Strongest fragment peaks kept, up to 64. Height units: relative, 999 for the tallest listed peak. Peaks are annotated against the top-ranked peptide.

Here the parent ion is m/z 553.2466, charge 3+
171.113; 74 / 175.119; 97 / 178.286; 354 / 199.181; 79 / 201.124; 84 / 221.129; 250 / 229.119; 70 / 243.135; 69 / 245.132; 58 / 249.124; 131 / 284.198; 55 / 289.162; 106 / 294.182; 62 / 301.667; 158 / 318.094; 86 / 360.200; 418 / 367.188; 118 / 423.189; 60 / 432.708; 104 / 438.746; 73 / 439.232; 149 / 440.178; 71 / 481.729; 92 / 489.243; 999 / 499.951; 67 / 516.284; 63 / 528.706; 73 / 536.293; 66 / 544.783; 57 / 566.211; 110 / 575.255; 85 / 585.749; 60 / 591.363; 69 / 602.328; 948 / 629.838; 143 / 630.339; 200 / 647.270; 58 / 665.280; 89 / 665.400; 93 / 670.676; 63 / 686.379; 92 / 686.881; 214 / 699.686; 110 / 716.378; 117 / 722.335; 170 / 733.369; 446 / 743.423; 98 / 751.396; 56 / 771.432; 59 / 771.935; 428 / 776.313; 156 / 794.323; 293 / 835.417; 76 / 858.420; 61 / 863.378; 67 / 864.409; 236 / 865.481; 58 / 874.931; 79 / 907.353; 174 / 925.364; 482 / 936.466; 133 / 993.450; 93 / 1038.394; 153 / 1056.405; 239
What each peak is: 175.119 -> y1+, 201.124 -> VE-CO internal, 221.129 -> a2+, 229.119 -> VE internal, 243.135 -> LE internal, 245.132 -> ML internal, 249.124 -> b2+, 289.162 -> y2+, 301.667 -> y5++, 318.094 -> SDD internal, 360.200 -> y3+, 367.188 -> y6++, 432.708 -> y7++, 489.243 -> y4+, 566.211 -> b5+, 602.328 -> y5+, 647.270 -> b6-H2O+, 665.280 -> b6+, 733.369 -> y6+, 776.313 -> b7-H2O+, 794.323 -> b7+, 864.409 -> y7+, 907.353 -> b8-H2O+, 925.364 -> b8+, 993.450 -> y8+, 1038.394 -> b9-H2O+, 1056.405 -> b9+
Putative peptide: TFSDDVEMMLEANR
ID confidence: confident, 99%
PTMs: none
Calculated mass: 1656.7124 Da
Mass error: +3.4 ppm
Explained intensity: 61%
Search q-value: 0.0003
Species: Escherichia coli
Precursor neutral mass: 1656.718 Da
Order not shown by the fragments: T1-F2, S3-D5

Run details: Species of origin: Escherichia coli. The sample: fraction: peptide SEC fraction 10. For digestion, trypsin was used. Data were collected with HCD fragmentation on Orbitrap Fusion Lumos.